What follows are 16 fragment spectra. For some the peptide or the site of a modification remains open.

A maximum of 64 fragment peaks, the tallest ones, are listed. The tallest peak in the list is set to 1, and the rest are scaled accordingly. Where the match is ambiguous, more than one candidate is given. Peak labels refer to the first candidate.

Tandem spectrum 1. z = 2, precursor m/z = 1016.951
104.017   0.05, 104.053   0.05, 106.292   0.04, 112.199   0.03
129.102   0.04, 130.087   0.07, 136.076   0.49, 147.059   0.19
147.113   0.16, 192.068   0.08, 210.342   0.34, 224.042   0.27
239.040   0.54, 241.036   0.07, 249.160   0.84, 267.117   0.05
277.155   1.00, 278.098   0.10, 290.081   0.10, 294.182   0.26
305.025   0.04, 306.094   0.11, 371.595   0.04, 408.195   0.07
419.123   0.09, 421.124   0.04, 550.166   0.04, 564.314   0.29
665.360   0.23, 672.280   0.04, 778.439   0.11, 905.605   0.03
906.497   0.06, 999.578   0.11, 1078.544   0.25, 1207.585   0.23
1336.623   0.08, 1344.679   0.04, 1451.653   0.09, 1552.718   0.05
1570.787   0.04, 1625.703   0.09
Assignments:
* 147.11 = y1
* 294.18 = y2
* 564.31 = y5
* 665.36 = y6
* 778.44 = y7
* 906.50 = y8
* 1078.54 = y10
* 1207.59 = y11
* 1336.62 = y12
* 1451.65 = y13
* 1625.70 = y14
* 277.16 = b2
* 408.20 = b3
* 129.10 = y1-H2O
* 130.09 = y1-NH3
* 249.16 = a2
* 278.10 = int. MC[+71.0371]-CO
* 290.08 = int. C[+71.0371]D
* 306.09 = int. MC[+71.0371]
* 419.12 = int. C[+71.0371]DE
* 104.05 = immonium M
* 136.08 = immonium Y
Rank 1: IYMC[+71.0371]DEEGDQLTGNVFK, 90%
Organism: Bacillus subtilis

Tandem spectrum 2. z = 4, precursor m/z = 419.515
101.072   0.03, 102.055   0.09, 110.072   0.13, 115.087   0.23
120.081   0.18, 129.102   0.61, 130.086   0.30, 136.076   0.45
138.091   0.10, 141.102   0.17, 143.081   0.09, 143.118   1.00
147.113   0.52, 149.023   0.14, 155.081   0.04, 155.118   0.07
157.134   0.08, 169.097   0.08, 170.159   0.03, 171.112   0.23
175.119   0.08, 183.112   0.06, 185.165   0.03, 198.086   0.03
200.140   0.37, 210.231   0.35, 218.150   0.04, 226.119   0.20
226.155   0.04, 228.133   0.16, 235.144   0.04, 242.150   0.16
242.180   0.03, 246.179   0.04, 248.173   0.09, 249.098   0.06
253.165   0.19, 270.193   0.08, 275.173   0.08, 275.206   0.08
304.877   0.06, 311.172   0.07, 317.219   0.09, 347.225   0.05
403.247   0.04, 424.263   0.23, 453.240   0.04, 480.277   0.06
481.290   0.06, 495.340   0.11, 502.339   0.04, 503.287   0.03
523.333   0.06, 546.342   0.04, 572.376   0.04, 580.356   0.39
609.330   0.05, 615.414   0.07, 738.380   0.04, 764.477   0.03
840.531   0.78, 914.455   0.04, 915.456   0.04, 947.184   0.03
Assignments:
* 147.11 = y1
* 275.21 = y2
* 502.34 = y4
* 615.41 = y5
* 840.53 = y7
* 270.19 = b2
* 424.26 = b4
* 523.33 = b5
* 580.36 = b6
* 347.23 = b7++
* 764.48 = b8
* 129.10 = y1-H2O
* 130.09 = y1-NH3
* 253.17 = b2-NH3
* 175.12 = b3-H2O++
* 495.34 = a5
* 242.15 = int. GLA
* 311.17 = int. PGVG
* 101.07 = immonium Q
Rank 1: LRPGVGLAAPQINIKK, 99%
Modified residues: none; Molecular formula: C76H135N23O19; Calculated mass: 1674.0305 Da; Intensity explained: 42%; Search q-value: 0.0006; Organism: Bacillus subtilis; Residues whose order the peaks leave open: L1-R2, P3-G4, P10-Q11, N13-I14

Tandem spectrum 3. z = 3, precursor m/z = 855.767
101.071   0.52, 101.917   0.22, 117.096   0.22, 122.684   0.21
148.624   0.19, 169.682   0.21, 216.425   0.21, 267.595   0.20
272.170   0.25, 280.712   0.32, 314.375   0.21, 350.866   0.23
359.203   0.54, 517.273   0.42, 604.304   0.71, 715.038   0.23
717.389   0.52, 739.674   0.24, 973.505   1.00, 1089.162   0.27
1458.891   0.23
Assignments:
* 272.17 = y2
* 359.20 = y3
* 517.27 = y5
* 604.30 = y6
* 717.39 = y7
* 973.51 = y9
* 101.07 = immonium Q
Rank 1: LAQEEIEYFDQLIQQLSSASPR, 90%
Modified residues: none; Molecular formula: C113H177N29O39; Calculated mass: 2564.2758 Da; Intensity explained: 55%; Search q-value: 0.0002; Organism: Bacillus subtilis; Residues whose order the peaks leave open: L1-I13, S18-A19, P21-R22

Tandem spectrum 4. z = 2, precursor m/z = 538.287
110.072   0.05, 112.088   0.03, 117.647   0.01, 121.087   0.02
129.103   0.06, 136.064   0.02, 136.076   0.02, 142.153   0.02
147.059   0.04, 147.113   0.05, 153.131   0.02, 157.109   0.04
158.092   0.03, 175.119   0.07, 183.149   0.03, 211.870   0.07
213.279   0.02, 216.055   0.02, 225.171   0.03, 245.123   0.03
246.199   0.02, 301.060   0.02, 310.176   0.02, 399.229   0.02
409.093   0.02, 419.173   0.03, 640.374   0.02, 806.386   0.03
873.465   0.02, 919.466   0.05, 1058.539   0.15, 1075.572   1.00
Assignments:
* 175.12 = y1
* 806.39 = y6
* 919.47 = y7
* 399.23 = b3
* 640.37 = b5
* 157.11 = y1-H2O
* 158.09 = y1-NH3
* 245.12 = y2-NH3
* 419.17 = y3-NH3
* 1075.57 = prec
* 112.09 = immonium R-NH3
Rank 1: RIEQIC[+71.0371]SR, 90%
Organism: Bacillus subtilis

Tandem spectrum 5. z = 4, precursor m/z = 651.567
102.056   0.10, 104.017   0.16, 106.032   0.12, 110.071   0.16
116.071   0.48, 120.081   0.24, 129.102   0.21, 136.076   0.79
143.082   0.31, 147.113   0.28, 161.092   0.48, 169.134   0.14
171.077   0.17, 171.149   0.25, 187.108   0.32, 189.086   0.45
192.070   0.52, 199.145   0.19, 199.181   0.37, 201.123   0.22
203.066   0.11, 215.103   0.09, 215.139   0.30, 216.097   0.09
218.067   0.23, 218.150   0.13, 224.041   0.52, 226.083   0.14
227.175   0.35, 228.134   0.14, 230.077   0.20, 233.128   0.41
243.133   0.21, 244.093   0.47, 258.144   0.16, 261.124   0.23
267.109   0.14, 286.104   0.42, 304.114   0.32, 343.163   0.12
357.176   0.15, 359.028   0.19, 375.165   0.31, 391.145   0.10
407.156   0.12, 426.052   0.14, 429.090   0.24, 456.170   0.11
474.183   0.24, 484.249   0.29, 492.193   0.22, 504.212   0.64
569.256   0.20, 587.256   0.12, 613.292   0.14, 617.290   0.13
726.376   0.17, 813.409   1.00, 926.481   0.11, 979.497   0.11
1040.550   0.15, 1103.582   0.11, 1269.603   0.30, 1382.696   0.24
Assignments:
* 147.11 = y1
* 218.15 = y2
* 484.25 = y4
* 613.29 = y5
* 726.38 = y6
* 813.41 = y7
* 1269.60 = y11
* 1382.70 = y12
* 189.09 = b2
* 391.15 = b4
* 492.19 = b5
* 129.10 = y1-H2O
* 201.12 = y2-NH3
* 171.08 = b2-H2O
* 474.18 = b5-H2O
* 161.09 = a2
* 286.10 = int. TSD-H2O
* 304.11 = int. TSD
* 343.16 = int. LND
* 357.18 = int. NEI
* 375.17 = int. PYN
* 407.16 = int. YNE
* 617.29 = int. PYNEI
* 102.06 = immonium E
* 110.07 = immonium H
* 136.08 = immonium Y
Rank 1: STSDTIPYNEILNDNISLEHEAK, 98%
Modified residues: none; Molecular formula: C111H175N29O43; Calculated mass: 2602.2399 Da; Intensity explained: 45%; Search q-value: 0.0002; Organism: Bacillus subtilis; Residues whose order the peaks leave open: S1-T2, S3-D4, I6-I11, N13-I16, H20-E21

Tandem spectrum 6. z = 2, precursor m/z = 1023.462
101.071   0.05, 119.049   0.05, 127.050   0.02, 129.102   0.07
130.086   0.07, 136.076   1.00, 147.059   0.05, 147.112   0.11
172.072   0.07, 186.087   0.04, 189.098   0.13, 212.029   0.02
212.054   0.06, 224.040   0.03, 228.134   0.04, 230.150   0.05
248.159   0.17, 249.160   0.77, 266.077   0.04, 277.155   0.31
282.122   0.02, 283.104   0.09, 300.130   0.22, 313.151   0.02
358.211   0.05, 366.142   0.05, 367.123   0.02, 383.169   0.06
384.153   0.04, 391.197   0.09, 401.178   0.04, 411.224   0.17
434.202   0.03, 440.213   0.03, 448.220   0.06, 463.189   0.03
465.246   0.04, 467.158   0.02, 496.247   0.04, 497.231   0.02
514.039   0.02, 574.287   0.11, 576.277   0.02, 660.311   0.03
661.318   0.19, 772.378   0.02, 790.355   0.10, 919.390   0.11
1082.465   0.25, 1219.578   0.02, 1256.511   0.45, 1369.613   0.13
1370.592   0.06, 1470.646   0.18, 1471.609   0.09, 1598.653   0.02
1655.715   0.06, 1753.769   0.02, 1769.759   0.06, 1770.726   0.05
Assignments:
* 147.11 = y1
* 248.16 = y2
* 411.22 = y3
* 574.29 = y4
* 661.32 = y5
* 790.36 = y6
* 919.39 = y7
* 1082.47 = y8
* 1256.51 = y9
* 1369.61 = y10
* 1470.65 = y11
* 1655.72 = y13
* 1769.76 = y14
* 277.16 = b2
* 391.20 = b3
* 448.22 = b4
* 576.28 = b5
* 129.10 = y1-H2O
* 130.09 = y1-NH3
* 230.15 = y2-H2O
* 249.16 = a2
* 172.07 = int. NG
* 186.09 = int. GQ
* 228.13 = int. IN
* 300.13 = int. NGQ
* 401.18 = int. NGQT
* 467.16 = int. C[+71.0371]YE
* 101.07 = immonium Q
* 136.08 = immonium Y
Rank 1: YINGQTLC[+71.0371]YEESYYTK, 90%
Organism: Bacillus subtilis

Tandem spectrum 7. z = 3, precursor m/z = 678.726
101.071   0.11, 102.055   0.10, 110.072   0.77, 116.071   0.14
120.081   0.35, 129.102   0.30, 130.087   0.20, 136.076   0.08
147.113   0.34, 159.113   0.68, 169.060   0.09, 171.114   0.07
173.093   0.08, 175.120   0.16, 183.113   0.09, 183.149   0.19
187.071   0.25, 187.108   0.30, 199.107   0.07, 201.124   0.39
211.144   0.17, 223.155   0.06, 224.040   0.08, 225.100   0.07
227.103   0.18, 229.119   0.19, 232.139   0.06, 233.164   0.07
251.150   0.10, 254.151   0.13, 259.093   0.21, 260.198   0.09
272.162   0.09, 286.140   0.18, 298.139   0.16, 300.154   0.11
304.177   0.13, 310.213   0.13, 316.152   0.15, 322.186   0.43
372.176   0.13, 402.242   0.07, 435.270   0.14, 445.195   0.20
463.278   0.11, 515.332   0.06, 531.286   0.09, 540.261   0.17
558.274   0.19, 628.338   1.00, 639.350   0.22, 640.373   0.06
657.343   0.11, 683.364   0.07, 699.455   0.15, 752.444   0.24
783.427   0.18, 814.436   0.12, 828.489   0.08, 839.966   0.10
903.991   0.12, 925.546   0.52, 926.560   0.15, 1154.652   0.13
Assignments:
* 175.12 = y1
* 515.33 = y4
* 699.46 = y6
* 828.49 = y7
* 925.55 = y8
* 463.28 = y8++
* 1154.65 = y10
* 187.07 = b2
* 300.15 = b3
* 169.06 = b2-H2O
* 102.06 = a1
* 272.16 = a3
* 101.07 = immonium Q
Rank 1: EGIPIVTAVTQPEALQVIR, 90%
Modified residues: none; Molecular formula: C91H156N24O28; Calculated mass: 2033.1521 Da; Intensity explained: 16%; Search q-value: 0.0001; Organism: Bacillus subtilis; Residues whose order the peaks leave open: E1-G2, P4-V9, T10-Q11, A14-L15, Q16-I18

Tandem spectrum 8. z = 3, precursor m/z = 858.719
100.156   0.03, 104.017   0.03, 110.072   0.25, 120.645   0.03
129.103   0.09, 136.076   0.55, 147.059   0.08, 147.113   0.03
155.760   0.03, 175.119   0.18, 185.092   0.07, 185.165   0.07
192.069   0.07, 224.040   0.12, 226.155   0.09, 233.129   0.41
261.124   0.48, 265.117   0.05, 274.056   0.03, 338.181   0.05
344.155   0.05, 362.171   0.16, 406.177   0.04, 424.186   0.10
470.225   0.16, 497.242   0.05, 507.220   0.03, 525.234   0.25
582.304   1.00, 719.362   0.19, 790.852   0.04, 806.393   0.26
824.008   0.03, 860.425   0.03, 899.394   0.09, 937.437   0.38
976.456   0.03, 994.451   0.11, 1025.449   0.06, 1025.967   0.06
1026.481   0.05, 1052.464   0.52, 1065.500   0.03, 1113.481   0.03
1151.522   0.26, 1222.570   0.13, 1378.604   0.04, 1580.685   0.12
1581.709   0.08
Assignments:
* 175.12 = y1
* 338.18 = y2
* 582.30 = y4
* 719.36 = y5
* 806.39 = y6
* 937.44 = y7
* 1052.46 = y8
* 1151.52 = y9
* 1222.57 = y10
* 1580.69 = y13
* 790.85 = y13++
* 1025.45 = y17++
* 261.12 = b2
* 424.19 = b3
* 525.23 = b4
* 994.45 = b8
* 1378.60 = y11-H2O
* 406.18 = b3-H2O
* 507.22 = b4-H2O
* 976.46 = b8-H2O
* 233.13 = a2
* 497.24 = a4
* 185.09 = int. PS
* 226.16 = int. PK
* 265.12 = int. YT
* 362.17 = int. PYT
* 470.23 = int. PKED
* 110.07 = immonium H
* 136.08 = immonium Y
Rank 1: YPYTPKEDPSC[+71.0371]AVDMSHPFYR, 90%
Organism: Bacillus subtilis

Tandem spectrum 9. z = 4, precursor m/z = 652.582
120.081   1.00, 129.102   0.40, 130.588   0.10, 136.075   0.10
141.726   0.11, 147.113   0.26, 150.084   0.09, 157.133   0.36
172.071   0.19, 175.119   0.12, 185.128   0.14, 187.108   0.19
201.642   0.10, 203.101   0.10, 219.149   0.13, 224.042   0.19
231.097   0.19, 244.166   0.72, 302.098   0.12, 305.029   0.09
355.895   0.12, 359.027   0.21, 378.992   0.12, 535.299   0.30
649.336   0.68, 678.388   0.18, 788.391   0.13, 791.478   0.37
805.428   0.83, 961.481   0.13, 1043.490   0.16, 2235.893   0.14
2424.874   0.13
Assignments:
* 175.12 = y1
* 535.30 = y5
* 649.34 = y6
* 805.43 = y8
* 231.10 = b2
* 1043.49 = b9
* 788.39 = y8-NH3
* 203.10 = a2
* 172.07 = int. NG
* 302.10 = int. GED
* 120.08 = immonium F
Rank 1: TELKNDENVLVFGEDVGVNGGVFR, 90%
Modified residues: none; Molecular formula: C114H179N31O39; Calculated mass: 2606.2976 Da; Intensity explained: 47%; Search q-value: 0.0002; Organism: Bacillus subtilis; Residues whose order the peaks leave open: T1-E2, L3-V9, L10-V16, G17-V18, G20-F23

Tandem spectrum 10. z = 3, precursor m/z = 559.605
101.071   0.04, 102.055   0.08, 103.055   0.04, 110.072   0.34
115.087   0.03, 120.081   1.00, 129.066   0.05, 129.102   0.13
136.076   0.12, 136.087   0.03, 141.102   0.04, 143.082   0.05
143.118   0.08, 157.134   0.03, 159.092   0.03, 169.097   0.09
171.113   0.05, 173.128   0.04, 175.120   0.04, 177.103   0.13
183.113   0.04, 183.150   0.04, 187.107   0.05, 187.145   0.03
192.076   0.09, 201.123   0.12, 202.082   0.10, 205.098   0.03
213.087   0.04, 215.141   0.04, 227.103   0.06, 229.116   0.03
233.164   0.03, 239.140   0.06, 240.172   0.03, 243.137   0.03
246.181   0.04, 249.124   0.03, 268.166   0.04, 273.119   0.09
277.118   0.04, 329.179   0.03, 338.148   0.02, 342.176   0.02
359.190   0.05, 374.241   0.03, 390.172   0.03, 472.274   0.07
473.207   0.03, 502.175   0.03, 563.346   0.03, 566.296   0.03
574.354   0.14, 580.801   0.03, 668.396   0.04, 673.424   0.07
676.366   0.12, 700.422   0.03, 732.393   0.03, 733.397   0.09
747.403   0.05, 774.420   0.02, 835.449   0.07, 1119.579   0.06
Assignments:
* 246.18 = y2
* 374.24 = y3
* 574.35 = y5
* 673.42 = y6
* 143.08 = b2
* 502.18 = b5
* 129.10 = y1-H2O
* 115.09 = a2
* 329.18 = int. SLQ
* 101.07 = immonium Q
* 102.06 = immonium E
* 120.08 = immonium F
Rank 1: AAEDDPEFEVSLQVK, 90%
Modified residues: none; Molecular formula: C73H113N17O28; Calculated mass: 1675.7941 Da; Intensity explained: 36%; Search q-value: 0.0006; Organism: Bacillus subtilis; Residues whose order the peaks leave open: E3-D5, P6-E9, S11-L12, V14-K15

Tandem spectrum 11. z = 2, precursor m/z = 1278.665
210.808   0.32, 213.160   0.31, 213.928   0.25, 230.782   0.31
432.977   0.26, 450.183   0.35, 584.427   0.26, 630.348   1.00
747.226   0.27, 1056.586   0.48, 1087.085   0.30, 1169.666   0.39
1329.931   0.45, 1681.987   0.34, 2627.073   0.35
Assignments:
* 630.35 = y6
* 1056.59 = y11
* 1169.67 = y12
* 213.16 = b2
Rank 1: VIVGEMTDDSLNIIGVGNVPSEGLK, 60%

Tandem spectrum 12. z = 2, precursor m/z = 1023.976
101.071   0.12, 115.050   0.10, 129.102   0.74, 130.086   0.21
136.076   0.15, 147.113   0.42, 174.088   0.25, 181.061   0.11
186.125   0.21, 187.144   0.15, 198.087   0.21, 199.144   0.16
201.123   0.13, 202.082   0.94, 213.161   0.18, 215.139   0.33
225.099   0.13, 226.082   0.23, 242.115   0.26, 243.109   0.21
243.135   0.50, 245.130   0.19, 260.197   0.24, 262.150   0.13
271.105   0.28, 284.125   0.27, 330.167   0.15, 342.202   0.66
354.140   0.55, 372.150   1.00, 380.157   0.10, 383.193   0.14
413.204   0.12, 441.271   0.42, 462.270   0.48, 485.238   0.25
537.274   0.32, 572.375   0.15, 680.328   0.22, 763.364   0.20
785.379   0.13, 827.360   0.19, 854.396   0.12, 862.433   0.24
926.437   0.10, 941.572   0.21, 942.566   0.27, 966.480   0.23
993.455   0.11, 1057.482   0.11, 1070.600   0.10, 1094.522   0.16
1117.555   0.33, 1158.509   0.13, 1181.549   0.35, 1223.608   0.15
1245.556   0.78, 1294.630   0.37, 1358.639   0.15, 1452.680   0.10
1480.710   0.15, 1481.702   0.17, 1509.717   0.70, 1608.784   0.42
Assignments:
* 147.11 = y1
* 260.20 = y2
* 680.33 = y6
* 827.36 = y7
* 926.44 = y8
* 1057.48 = y9
* 1245.56 = y11
* 1358.64 = y12
* 202.08 = b2
* 129.10 = y1-H2O
* 130.09 = y1-NH3
* 763.36 = y7-CH4SO
* 862.43 = y8-CH4SO
* 1094.52 = y10-CH4SO
* 1181.55 = y11-CH4SO
* 1480.71 = y14-CH4SO
* 271.11 = b3-H2O
* 372.15 = b4-H2O
* 485.24 = b5-H2O
* 174.09 = a2
* 330.17 = int. TID
* 1481.70 = y14-CH4SO isotope
Rank 1: NSSTIDALSTMVM(+15.99)EGSM(+15.99)IK, 99%
Modified residues: oxidation on M13 and oxidation on M17; Molecular formula: C82H143N21O33S3; Calculated mass: 2045.9319 Da; Intensity explained: 42%; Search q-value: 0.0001; Organism: Bacillus subtilis; Residues whose order the peaks leave open: N1-S2, S3-A7, S9-T10, E14-M17

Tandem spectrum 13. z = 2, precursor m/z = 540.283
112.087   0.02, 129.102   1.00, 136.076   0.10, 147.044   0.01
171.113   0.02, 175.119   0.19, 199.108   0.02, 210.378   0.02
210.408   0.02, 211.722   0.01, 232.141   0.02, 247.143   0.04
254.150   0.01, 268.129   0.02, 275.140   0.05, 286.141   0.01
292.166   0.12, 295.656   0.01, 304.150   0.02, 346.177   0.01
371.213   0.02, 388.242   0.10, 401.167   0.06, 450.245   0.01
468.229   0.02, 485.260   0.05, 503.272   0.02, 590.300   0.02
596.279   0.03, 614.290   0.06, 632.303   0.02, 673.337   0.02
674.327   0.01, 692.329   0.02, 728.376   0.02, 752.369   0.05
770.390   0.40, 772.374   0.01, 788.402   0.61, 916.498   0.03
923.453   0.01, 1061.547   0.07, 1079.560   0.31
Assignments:
* 175.12 = y1
* 788.40 = y7
* 292.17 = b2
* 770.39 = y7-H2O
* 275.14 = b2-NH3
* 1079.56 = prec
* 286.14 = int. GDI
* 401.17 = int. GDID
* 112.09 = immonium R-NH3
* 136.08 = immonium Y
Rank 1: KYGRGDIDR, 65%

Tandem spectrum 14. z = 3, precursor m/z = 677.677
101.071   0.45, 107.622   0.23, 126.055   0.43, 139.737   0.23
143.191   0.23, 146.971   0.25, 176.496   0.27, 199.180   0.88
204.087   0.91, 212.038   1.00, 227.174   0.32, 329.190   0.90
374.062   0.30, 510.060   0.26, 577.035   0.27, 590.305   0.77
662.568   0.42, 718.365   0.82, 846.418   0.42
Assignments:
* 590.31 = y5
* 718.37 = y6
* 846.42 = y8
* 101.07 = immonium Q
Rank 1: ENWNAKETIVGAQEKADK, 60%

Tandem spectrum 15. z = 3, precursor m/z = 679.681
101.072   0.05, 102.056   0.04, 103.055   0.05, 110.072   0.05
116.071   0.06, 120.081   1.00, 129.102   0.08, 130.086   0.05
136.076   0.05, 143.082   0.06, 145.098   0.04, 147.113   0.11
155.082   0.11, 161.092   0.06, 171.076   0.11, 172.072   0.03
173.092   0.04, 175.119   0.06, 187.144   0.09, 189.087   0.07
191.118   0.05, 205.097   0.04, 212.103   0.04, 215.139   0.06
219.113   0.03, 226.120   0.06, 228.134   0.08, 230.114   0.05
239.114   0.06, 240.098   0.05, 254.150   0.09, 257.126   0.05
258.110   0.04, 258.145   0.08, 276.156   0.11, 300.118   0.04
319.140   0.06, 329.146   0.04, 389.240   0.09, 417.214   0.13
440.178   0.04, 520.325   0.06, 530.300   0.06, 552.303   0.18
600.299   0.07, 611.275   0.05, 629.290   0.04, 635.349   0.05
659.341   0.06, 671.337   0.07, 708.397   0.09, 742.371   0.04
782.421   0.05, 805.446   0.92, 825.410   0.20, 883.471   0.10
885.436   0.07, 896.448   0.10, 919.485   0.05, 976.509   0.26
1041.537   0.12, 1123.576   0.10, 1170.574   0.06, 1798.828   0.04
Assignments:
* 147.11 = y1
* 276.16 = y2
* 389.24 = y3
* 552.30 = y4
* 708.40 = y6
* 805.45 = y7
* 919.49 = y8
* 976.51 = y9
* 1123.58 = y10
* 215.14 = b2
* 600.30 = b5
* 671.34 = b6
* 742.37 = b7
* 129.10 = y1-H2O
* 130.09 = y1-NH3
* 258.15 = y2-H2O
* 825.41 = b8-H2O
* 896.45 = b9-H2O
* 187.14 = a2
* 143.08 = int. AA
* 145.10 = int. AT-CO
* 155.08 = int. PG
* 172.07 = int. GN
* 173.09 = int. AT
* 191.12 = int. AF-CO
* 205.10 = int. FG
* 212.10 = int. NP
* 219.11 = int. AF
* 230.11 = int. TQ
* 240.10 = int. QE-H2O
* 254.15 = int. PGV
* 257.13 = int. QQ
* 258.11 = int. QE
* 319.14 = int. FGN
* 329.15 = int. QEA
* 417.21 = int. PGVY
* 530.30 = int. PGVYI
* 659.34 = int. PGVYIE
* 101.07 = immonium Q
* 102.06 = immonium E
* 120.08 = immonium F
* 136.08 = immonium Y
Rank 1: ITQQEAATAFGNPGVYIEK, 99%
Modified residues: none; Molecular formula: C91H141N23O30; Calculated mass: 2036.0215 Da; Intensity explained: 78%; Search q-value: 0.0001; Organism: Bacillus subtilis; Residues whose order the peaks leave open: I1-T2, Q3-E5, T8-A9, G14-V15

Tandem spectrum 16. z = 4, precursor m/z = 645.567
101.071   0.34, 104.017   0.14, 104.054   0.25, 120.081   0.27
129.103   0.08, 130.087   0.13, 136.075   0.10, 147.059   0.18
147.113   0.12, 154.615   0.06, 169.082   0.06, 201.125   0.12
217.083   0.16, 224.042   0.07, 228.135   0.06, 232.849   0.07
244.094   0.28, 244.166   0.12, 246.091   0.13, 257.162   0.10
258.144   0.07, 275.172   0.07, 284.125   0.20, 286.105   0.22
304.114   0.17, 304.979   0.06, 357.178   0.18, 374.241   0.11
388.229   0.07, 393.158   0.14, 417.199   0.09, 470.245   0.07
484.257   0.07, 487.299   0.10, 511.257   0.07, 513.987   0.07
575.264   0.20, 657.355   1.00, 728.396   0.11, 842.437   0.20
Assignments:
* 147.11 = y1
* 275.17 = y2
* 374.24 = y3
* 657.36 = y6
* 728.40 = y7
* 842.44 = y8
* 246.09 = b2
* 393.16 = b3
* 129.10 = y1-H2O
* 130.09 = y1-NH3
* 257.16 = y2-H2O
* 258.14 = y2-NH3
* 575.26 = b5-H2O
* 147.06 = a1
* 201.13 = int. TV
* 217.08 = int. TD
* 228.14 = int. VQ
* 244.09 = int. DQ
* 284.13 = int. PAD
* 286.11 = int. TDS-H2O
* 304.11 = int. TDS
* 357.18 = int. LDQ
* 417.20 = int. TDSL
* 101.07 = immonium Q
* 104.05 = immonium M
* 120.08 = immonium F
Rank 1: C[+71.0371]AFTVMTDSLLDQLQNAPADVQK, 90%
Organism: Bacillus subtilis

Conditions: Sample origin: Bacillus subtilis subsp. subtilis str. 168. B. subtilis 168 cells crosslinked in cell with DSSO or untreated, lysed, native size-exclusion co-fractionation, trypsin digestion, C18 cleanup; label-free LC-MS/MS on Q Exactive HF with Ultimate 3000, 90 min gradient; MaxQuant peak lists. The digest was prepared with trypsin.